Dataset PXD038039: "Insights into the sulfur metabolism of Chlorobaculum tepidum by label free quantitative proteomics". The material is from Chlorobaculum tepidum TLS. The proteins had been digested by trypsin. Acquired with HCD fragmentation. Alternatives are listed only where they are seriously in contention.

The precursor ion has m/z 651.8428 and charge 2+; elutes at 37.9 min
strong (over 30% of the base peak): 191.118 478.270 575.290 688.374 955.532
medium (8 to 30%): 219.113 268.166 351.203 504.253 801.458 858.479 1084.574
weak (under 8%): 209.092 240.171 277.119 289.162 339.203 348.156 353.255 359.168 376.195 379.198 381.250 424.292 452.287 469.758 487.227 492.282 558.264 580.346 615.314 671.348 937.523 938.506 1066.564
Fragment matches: a2 at 191.118 | b2 at 219.113 | int(PGL) at 268.166 | int(FE) at 277.119 | y2 at 289.162 | b3 at 348.156 | y3-NH3 at 359.168 | y3 at 376.195 | int(PGLL) at 381.250 | int(PGLLA) at 452.287 | y9-NH3(2+) at 469.758 | y9(2+) at 478.270 | y4-NH3 at 487.227 | y4 at 504.253 | y5-NH3 at 558.264 | y5 at 575.290 | int(PGLLAQ) at 580.346 | b6 at 615.314 | y6-NH3 at 671.348 | y6 at 688.374 | y7 at 801.458 | y8 at 858.479 | y9-H2O at 937.523 | y9-NH3 at 938.506 | y9 at 955.532 | y10-H2O at 1066.564 | y10 at 1084.574
Suggested sequence: AFEPGLLAQSNR
Posterior probability: 0.99
PTMs: none
Bonds covered: 9 of 11
Species: Chlorobaculum tepidum
Measured neutral mass: 1301.671 Da